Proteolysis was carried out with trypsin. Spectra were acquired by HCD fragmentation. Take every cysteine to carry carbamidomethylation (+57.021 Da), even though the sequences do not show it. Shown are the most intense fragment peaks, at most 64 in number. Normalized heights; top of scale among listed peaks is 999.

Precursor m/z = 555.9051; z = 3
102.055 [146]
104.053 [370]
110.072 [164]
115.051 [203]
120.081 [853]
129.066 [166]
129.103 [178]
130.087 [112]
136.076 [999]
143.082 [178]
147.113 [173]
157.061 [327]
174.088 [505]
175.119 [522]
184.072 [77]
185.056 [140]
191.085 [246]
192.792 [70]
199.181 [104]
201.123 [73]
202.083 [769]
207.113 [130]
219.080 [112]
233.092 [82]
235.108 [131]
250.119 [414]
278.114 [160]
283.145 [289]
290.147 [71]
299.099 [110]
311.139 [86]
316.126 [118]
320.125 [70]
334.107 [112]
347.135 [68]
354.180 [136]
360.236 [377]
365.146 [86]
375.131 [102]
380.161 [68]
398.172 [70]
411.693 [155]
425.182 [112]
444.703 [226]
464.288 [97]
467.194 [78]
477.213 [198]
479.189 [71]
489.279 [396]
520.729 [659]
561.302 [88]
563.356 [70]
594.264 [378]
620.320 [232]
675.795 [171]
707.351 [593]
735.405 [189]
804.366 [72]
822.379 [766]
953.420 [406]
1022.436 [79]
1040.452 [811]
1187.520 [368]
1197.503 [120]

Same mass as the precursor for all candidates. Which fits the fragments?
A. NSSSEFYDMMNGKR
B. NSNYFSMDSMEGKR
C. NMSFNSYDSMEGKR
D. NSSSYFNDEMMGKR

NSNYFSMDSMEGKR, option B. b and y ions that find a matching peak: 3 for A, 18 for B, 8 for C and 3 for D.

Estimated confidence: high, 99%
Ions assigned: y1 at 175.12, y3 at 360.24, y4 at 489.28, y5 at 620.32, y6 at 707.35, y6(2+) at 354.18, y7 at 822.38, y7(2+) at 411.69, y8 at 953.42, y8(2+) at 477.21, y9 at 1040.45, y9(2+) at 520.73, y10 at 1187.52, y10(2+) at 594.26, y11(2+) at 675.80, b2 at 202.08, b3 at 316.13, b4 at 479.19, y7-H2O at 804.37, y9-H2O at 1022.44, b2-H2O at 184.07, b2-NH3 at 185.06, b3-NH3 at 299.10, a2 at 174.09, int(SM-CO) at 191.09, int(FS-CO) at 207.11, int(SM) at 219.08, int(FS) at 235.11, int(NY-CO) at 250.12, int(NY) at 278.11, int(YF-CO) at 283.15, int(YF) at 311.14, int(SMD) at 334.11, int(SNY-H2O) at 347.14, int(SNY) at 365.15, int(YFS-H2O) at 380.16, int(YFS) at 398.17, int(NYF) at 425.18, immonium E at 102.06, immonium M at 104.05, immonium F at 120.08, immonium Y at 136.08